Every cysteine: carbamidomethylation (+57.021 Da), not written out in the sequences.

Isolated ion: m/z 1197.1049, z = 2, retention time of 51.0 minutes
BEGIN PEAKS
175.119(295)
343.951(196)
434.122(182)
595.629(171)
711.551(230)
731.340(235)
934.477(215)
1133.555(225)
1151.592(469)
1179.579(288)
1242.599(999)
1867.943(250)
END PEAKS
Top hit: GPEELPTGNKKPPGFLPTNEDR
Estimated confidence: 60%
Measured neutral mass: 2392.195 Da
Assigned peaks: 175.119 -> y1, 934.477 -> y17(2+), 1151.592 -> b11, 1242.599 -> y11, 1867.943 -> y17

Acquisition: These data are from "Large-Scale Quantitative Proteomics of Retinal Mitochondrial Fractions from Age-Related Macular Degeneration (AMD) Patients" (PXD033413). This one is from Homo sapiens. Sample conditions: material: retinal pigment epithelium, organelle-enriched fraction; clinical group: no AMD (Minnesota Grading System stage 1). Protein digestion was performed with trypsin. Instrument = Orbitrap Fusion Lumos.